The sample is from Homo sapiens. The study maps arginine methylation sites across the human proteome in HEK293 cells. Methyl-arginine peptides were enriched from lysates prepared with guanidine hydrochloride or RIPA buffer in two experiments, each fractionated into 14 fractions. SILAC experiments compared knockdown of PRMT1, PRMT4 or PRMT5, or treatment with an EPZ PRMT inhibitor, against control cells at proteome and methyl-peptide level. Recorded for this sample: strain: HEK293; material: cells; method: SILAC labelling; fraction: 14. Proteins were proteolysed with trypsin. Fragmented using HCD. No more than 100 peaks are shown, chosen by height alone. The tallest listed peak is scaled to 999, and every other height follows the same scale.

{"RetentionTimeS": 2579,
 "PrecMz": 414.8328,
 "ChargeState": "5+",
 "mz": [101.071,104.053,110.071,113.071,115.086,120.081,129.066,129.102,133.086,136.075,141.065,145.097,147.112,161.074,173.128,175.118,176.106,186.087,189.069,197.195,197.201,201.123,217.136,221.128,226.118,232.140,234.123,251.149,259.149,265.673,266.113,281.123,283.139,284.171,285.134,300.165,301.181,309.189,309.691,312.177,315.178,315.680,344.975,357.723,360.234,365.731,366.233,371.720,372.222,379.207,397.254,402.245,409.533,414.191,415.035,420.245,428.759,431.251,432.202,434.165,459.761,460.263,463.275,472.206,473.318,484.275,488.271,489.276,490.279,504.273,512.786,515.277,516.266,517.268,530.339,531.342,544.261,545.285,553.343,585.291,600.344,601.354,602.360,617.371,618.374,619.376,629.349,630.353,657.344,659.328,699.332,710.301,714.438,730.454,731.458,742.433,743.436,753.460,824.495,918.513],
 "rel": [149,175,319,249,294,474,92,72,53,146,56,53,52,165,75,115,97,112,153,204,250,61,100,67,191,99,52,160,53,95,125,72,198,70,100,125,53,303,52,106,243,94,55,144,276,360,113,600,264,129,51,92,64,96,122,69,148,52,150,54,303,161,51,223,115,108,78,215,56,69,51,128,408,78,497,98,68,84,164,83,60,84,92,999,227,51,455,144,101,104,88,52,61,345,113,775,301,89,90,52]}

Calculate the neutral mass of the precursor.
Multiplying (m/z − 1.00728) by 5 gives a neutral mass of 2069.128 Da.

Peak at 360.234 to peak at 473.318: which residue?
gap=113.084; residue=leucine or isoleucine (L/I); residue mass=113.084

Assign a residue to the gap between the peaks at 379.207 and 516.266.
The difference is 137.059, which corresponds to histidine (H), residue mass 137.059.

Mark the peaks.
y1 +K = 147.112, y3 +GR = 360.234, y4 +I = 473.318, y5 +G = 530.339, y5(2+) = 265.673, y6 +S = 617.371, y6(2+) = 309.189, y7 +L = 730.454, y7(2+) = 365.731, y8(2+) +M = 431.251, y9 +G = 918.513, y9(2+) = 459.761, b2 +IH = 251.149, b3 +Q = 379.207, b4 +H = 516.266, b5 +I = 629.349, b5(2+) = 315.178, b6 +L = 742.433, b6(2+) = 371.720, b7(2+) +P = 420.245, b8(2+) +Q = 484.275, b9(2+) +G = 512.786, y1-H2O = 129.102, y6-NH3 = 600.344, y10-NH3(2+) = 515.277, b9-NH3(2+) = 504.273, a4 = 488.271, a5 = 601.354, a6 = 714.438, GM-CO internal = 161.074, LS-CO internal = 173.128, QG internal = 186.087, GM internal = 189.069, LS internal = 201.123, PQ internal = 226.118, PQG internal = 283.139, Imm-Q = 101.071, Imm-M = 104.053, Imm-H = 110.071, y6(2+) 13C = 309.691, b5(2+) 13C = 315.680, y7(2+) 13C = 366.233, b6(2+) 13C = 372.222, y9(2+) 13C = 460.263, b4 13C = 517.268, y5 13C = 531.342, y6 13C = 618.374, y6 13C2 = 619.376, b5 13C = 630.353, y7 13C = 731.458, b6 13C = 743.436

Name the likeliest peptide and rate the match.
IHQHILPQGQGMLSGIGRK
Est. probability: 0.99

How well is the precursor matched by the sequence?
Calc. m/z 414.8336, error -1.9 ppm.

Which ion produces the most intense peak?
The signal at m/z 617.371 is annotated y6: the last 6 residues (SGIGRK), charge 1+.

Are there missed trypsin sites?
1, on the C-terminal side of R18.

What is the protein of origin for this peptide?
Nuclear pore complex protein Nup133 (NUP133, Q8WUM0), residues 240 to 258.